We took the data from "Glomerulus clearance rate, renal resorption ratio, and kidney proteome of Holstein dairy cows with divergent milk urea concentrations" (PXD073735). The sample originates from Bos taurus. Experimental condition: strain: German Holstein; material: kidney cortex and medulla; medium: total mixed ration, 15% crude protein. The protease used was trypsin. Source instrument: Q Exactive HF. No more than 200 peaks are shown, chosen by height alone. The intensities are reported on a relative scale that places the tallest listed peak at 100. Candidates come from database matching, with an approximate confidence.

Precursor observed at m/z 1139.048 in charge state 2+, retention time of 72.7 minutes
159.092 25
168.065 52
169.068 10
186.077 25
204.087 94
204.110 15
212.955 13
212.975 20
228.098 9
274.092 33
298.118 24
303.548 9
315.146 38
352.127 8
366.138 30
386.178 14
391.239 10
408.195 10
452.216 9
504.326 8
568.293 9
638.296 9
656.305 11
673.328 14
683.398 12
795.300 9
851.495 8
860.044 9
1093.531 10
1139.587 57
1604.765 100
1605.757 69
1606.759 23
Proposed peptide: WQASSLPADDLC[+71.0371]TENAIMLK - 90%
Calculated mass: 2276.0817 Da
Intensity explained: 43%
Cleavages seen: 6 of 19
Protein match: Cytoplasmic dynein 1 heavy chain 1 (DYNC1H1, E1BDX8)
Position in protein: 3587-3606
Taxon: Bos taurus
Observed mass: 2276.081 Da
Order taken from the database: W1-Q2, S4-L6, P7-L11, C12-A16, M18-K20
Peak identities: 391.239 = y3; 504.326 = y4; 1093.531 = y9; 1604.765 = y14; 315.146 = b2; 386.178 = b3; 673.328 = b6; 298.118 = b2-NH3; 656.305 = b6-NH3; 159.092 = imm(W); 1605.757 = y14 isotope; 1606.759 = y14 2nd isotope